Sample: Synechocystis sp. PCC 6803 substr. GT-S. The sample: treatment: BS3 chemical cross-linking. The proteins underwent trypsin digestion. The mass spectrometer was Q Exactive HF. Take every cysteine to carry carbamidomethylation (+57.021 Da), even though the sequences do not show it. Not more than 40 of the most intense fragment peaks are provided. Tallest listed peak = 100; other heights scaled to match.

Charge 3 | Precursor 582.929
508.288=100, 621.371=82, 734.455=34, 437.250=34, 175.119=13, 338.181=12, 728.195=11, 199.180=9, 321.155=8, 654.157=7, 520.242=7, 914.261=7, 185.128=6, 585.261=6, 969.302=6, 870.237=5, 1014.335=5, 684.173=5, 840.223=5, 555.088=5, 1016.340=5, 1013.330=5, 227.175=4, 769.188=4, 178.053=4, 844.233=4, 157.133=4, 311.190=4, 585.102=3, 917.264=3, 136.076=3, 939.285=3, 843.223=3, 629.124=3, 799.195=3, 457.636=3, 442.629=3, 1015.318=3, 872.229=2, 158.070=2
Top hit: STEEEVDAVILAVYR, carrying an iron(III) ion in place of three protons (+52.911 Da) at an undetermined site, 90%
From protein: Phycobilisome 32.1 kDa linker polypeptide, phycocyanin-associated, rod 2 (cpcC2, P73204)
Residues: 27-41
Protein's organism: Synechocystis sp.
Peak identities: 136.08 = Y immonium, 157.13 = internal-LA-CO, 175.12 = y1, 185.13 = internal-LA, 199.18 = internal-IL-CO, 227.18 = internal-IL, 311.19 = y5^2+, 321.16 = y2-NH3, 338.18 = y2, 437.25 = y3, 508.29 = y4, 621.37 = y5, 629.12 = b5, 728.20 = b6, 734.46 = y6, 843.22 = b7, 914.26 = b8, 1013.33 = b9, 1014.34 = b9 isotope